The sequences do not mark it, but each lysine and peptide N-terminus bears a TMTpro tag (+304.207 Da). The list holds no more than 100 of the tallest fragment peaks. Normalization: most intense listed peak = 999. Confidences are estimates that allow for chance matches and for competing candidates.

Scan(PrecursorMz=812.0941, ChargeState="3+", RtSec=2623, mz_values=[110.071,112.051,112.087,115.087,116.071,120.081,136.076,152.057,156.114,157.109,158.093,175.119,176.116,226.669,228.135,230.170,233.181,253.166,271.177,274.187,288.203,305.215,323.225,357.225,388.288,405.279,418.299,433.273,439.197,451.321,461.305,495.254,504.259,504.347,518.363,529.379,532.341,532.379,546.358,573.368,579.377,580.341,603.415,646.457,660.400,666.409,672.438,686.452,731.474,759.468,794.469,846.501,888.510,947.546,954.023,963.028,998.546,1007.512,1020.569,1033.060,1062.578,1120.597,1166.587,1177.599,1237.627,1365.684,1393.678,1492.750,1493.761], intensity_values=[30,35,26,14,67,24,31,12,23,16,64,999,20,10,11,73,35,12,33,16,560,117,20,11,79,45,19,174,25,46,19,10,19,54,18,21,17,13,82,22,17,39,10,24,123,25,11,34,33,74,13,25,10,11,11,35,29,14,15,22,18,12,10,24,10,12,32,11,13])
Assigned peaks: [(112.087, "immonium R-NH3"), (157.109, "y1-H2O"), (158.093, "y1-NH3"), (175.119, "y1"), (228.135, "IN internal"), (271.177, "y2-NH3"), (288.203, "y2"), (305.215, "intact tag"), (405.279, "a1"), (433.273, "b1"), (439.197, "y3"), (504.347, "KA internal"), (518.363, "a2"), (532.379, "VK internal"), (546.358, "b2"), (603.415, "VKA internal"), (660.400, "b3"), (731.474, "a4"), (759.468, "b4"), (846.501, "b5"), (947.546, "b6"), (954.023, "b12-H2O(2+)"), (963.028, "b12(2+)"), (998.546, "b13(2+)"), (1062.578, "b7"), (1177.599, "b8"), (1365.684, "a10"), (1393.678, "b10"), (1492.750, "b11"), (1493.761, "b11 isotope")]
Peptide call: QINVSTDDSEVKAC[Trioxidation]LR
Assignment confidence: probable, 90%
Modified residues: trioxidation on C14 | Formula: C88[13C]14H174N24[15N]4O37S | Bond coverage: 14 of 15 | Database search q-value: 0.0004 | From protein: U4/U6 small nuclear ribonucleoprotein Prp4 (PRPF4, O43172) | Taxon: Homo sapiens | Observed mass: 2433.260 Da

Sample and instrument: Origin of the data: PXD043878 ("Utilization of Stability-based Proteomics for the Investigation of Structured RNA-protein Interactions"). Biological source: Homo sapiens. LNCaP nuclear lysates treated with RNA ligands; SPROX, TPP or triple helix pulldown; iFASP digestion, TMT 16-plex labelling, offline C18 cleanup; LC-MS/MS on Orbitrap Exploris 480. Sample details: strain: LNCaP; material: nuclear lysate. Protein cleavage by trypsin. Acquired on Orbitrap Exploris 480 with HCD.